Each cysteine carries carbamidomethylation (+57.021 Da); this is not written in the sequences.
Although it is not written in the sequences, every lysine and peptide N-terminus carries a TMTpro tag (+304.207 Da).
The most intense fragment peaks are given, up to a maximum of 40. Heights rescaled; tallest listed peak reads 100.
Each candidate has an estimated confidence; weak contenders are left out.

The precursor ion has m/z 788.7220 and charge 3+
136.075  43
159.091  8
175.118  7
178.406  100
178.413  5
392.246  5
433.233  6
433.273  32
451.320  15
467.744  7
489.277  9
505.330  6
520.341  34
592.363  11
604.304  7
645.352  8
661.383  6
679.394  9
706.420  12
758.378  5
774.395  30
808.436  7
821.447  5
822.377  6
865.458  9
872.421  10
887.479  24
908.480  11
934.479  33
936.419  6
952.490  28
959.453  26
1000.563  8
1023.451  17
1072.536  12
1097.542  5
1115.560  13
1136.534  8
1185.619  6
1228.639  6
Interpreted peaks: 175.12 -> y1 +R, 489.28 -> y4 +NTV, 604.30 -> y5 +D, 822.38 -> y7 +AM[+15.9949], 936.42 -> y8 +N, 1023.45 -> y9 +S, 1136.53 -> y10 +L, 392.25 -> b1 +S, 505.33 -> b2 +L, 592.36 -> b3 +S, 679.39 -> b4 +S, 808.44 -> b5 +E, 865.46 -> b6 +G, 952.49 -> b7 +S, 1115.56 -> b8 +Y, 1228.64 -> b9 +L, 758.38 -> y7-64, 872.42 -> y8-64, 959.45 -> y9-64, 1072.54 -> y10-64, 1185.62 -> y11-64, 661.38 -> b4-18, 934.48 -> b7-18, 1097.54 -> b8-18, 136.08 -> immonium Y
Match: SLSSEGSYLLSNAM[+15.9949]DNTVR
Match probability: 0.90
Calculated monoisotopic mass: 2363.1599 Da | Intensity explained: 50% | Protein: U5 small nuclear ribonucleoprotein 40 kDa protein (SNRNP40, Q96DI7) | Protein positions: 242-260 | Species: Homo sapiens | Residues the ladder does not order: A13-M14, N16-V18

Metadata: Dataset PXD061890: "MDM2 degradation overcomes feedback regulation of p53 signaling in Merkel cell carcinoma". This one is from Homo sapiens. Protease used: trypsin. MS2 spectra: HCD, acquired on Orbitrap Fusion Lumos.